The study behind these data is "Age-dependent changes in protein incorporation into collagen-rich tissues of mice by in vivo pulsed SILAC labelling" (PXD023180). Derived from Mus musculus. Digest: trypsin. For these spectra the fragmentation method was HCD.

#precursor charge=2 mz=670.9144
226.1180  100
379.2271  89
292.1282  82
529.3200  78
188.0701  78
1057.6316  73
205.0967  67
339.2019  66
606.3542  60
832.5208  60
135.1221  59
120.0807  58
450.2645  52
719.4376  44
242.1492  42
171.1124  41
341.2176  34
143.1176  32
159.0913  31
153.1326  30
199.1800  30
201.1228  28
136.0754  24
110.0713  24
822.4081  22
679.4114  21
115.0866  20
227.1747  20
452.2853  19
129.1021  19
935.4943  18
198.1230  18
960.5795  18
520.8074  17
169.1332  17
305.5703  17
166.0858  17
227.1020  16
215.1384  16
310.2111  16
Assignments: {"135.1221": "y1-18", "143.1176": "a2", "153.1326": "y1", "171.1124": "b2", "339.2019": "int. IPQ", "341.2176": "int. IGVA", "379.2271": "y3", "450.2645": "y4", "452.2853": "int. LIPQ", "520.8074": "y10-17^2", "529.3200": "y10^2", "606.3542": "y6", "719.4376": "y7", "832.5208": "y8", "960.5795": "y9", "1057.6316": "y10"}
Call: GLIPQLIGVAPEK(+6)
Confidence: 0.85
Also possible: GLLPQLLGVAPEK(+6), 0.10
The I/L forms fit the peaks equally well.
Formula: C56[13C]6H107N15O17 | Explained intensity: 49% | Backbone bonds with an ion: 9 of 12 | Observed mass: 1339.814 Da